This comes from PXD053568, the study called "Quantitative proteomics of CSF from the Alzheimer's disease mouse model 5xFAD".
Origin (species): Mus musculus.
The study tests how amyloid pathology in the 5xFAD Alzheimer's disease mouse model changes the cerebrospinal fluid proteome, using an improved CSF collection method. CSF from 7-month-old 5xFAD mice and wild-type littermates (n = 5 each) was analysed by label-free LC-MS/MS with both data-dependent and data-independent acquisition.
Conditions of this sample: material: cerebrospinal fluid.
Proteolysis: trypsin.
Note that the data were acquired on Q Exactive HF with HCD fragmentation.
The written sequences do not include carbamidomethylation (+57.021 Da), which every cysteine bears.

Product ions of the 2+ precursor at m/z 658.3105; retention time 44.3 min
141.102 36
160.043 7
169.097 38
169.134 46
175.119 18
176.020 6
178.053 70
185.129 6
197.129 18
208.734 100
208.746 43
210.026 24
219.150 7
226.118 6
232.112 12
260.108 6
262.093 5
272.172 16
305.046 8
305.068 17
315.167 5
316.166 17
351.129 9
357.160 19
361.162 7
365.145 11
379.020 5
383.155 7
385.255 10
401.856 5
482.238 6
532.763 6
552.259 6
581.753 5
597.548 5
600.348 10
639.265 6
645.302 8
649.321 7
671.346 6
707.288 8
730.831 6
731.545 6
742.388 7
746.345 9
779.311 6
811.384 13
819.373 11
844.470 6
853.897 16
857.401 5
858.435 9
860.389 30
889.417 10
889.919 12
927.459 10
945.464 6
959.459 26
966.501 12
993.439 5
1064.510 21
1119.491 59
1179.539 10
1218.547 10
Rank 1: PVCVNTYGSYR (confident, 99%)
PTMs: only the fixed ones; Explained intensity: 27%; Backbone bonds with an ion: 8 of 10; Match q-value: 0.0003; Protein: Cartilage acidic protein 1 (Crtac1, Q8R555); Position in protein: 576-586; Residues the ladder does not order: G8-Y10
Peak labels: 169.134 = a2, 175.119 = y1, 197.129 = b2, 315.167 = internal VNT, 357.160 = b3, 482.238 = y4, 552.259 = b5-H2O, 645.302 = y5, 746.345 = y6, 860.389 = y7, 959.459 = y8, 1119.491 = y9, 1218.547 = y10